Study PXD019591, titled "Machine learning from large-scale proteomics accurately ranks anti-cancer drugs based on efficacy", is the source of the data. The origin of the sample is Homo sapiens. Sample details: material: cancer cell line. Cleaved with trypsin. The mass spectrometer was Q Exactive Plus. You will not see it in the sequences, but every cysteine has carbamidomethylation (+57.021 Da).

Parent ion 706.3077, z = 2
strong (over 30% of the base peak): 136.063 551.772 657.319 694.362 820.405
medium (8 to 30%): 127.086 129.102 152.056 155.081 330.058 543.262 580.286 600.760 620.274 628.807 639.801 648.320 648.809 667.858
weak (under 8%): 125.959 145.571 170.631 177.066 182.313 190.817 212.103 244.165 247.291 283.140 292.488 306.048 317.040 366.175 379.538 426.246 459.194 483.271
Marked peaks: a2 = 127.086, b2 = 155.081, b3 = 212.103, int(PGQ) = 283.140, b5 = 366.175, y4 = 426.246, y5 = 483.271, y13-H3PO4^2+ = 551.772, y7-NH3 = 580.286, y13^2+ = 600.760, b8-H3PO4 = 620.274, y15-H3PO4^2+ = 628.807, precursor-H3PO4^2+ = 657.319, y8 = 694.362, y10-H3PO4 = 820.405
Match: GPGPGQGS(ph)PGGGPGPR (secure)
Modifications: phosphorylation on S8; Molecular formula: C55H87N20O22P; Calculated monoisotopic mass: 1410.6041 Da; Explained intensity: 65%; Bonds covered: 6 of 15; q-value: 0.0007; Protein: Probable tRNA (uracil-O(2)-)-methyltransferase (TRMT44, Q8IYL2); Protein positions: 71-86; Protein's organism: Homo sapiens